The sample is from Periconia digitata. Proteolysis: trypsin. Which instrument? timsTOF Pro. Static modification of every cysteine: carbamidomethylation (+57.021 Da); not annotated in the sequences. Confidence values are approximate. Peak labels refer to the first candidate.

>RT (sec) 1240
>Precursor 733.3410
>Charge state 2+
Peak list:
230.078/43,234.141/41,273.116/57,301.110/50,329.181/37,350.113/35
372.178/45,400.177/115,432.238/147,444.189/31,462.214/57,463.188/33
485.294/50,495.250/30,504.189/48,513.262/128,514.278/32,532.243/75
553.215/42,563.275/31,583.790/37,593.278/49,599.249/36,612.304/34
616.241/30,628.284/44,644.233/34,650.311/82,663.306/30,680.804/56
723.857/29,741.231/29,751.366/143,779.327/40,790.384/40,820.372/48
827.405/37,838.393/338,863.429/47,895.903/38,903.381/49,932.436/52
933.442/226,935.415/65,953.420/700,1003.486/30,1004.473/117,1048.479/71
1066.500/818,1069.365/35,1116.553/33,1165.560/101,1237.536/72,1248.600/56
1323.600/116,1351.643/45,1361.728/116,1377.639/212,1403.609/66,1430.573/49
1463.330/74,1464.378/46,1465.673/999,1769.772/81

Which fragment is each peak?
| m/z | ion |
|---|---|
| 1465.673 | parent |
| 1066.500 | y10 |
| 953.420 | y9 |
| 838.393 | y8 |
| 432.238 | y4 |
| 751.366 | y7 |
| 513.262 | b6 |
| 400.177 | b5 |
| 1165.560 | y11 |
| 650.311 | y6 |
| 1048.479 | y10-H2O |
| 935.415 | y9-H2O |
| 273.116 | a4 |
| 301.110 | b4 |
| 903.381 | b10 |
| 820.372 | y8-H2O |
| 1351.643 | y13 |
| 628.284 | b7 |
| 230.078 | b3 |
| 563.275 | y5 |
| 495.250 | b6-H2O |

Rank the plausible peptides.
1) GGDAVLDSTSMPSTK - very high

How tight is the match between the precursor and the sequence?
Calculation gives m/z 733.3456, hence an error of -6.3 ppm.

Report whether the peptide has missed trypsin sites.
No site was missed.

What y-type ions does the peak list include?
y4, y5, y6, y7, y8, y9, y10, y11 and y13.